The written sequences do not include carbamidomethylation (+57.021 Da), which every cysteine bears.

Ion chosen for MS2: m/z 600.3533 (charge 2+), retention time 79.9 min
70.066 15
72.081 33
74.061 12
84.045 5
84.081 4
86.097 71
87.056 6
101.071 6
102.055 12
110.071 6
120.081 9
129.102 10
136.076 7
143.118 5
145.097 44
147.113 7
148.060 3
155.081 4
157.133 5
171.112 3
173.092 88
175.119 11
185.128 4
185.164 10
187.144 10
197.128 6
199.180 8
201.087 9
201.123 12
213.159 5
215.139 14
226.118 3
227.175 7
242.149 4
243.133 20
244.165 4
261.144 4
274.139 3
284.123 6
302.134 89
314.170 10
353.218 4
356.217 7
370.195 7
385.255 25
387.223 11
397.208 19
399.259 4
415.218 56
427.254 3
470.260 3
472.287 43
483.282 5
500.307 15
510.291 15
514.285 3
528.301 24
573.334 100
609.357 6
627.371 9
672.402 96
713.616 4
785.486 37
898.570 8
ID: TAELLVTSPLR (almost certain, 99%)
Calculated monoisotopic mass: 1198.6921 Da; Precursor mass error: -0.1 ppm; Bonds covered: 8 of 10; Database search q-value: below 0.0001; Protein match: Phosphoglycerate mutase (CNAG_04475, J9VZL1); Organism: Cryptococcus neoformans; Residues the ladder does not order: T1-A2, P9-L10
Ion assignments: immonium P (70.066); immonium V (72.081); a1 (74.061); immonium E-H2O (84.045); immonium L/I (86.097); immonium E (102.055); a2 (145.097); b2-H2O (155.081); b2 (173.092); y1 (175.119); internal-LV-CO (185.164); internal-LL-CO (199.180); internal-AE (201.087); internal-VT (201.123); internal-LV (213.159); internal-EL-CO (215.139); internal-LL (227.175); internal-EL (243.133); a3 (274.139); b3-H2O (284.123); b3 (302.134); internal-AEL (314.170); internal-ELL (356.217); y3 (385.255); a4 (387.223); b4-H2O (397.208); b4 (415.218); internal-AELL (427.254); y4 (472.287); a5 (500.307); b5-H2O (510.291); b5 (528.301); y5 (573.334); b6-H2O (609.357); b6 (627.371); y6 (672.402); y7 (785.486); y8 (898.570)

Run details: Organism(s): Cryptococcus neoformans VNI. Sample details: strain: clinical isolate 2807 (VNI); material: cytoplasmic protein extract of yeast cells; medium: minimal medium. The peptides result from digestion with trypsin. Measurements were performed with Q Exactive HF as the instrument.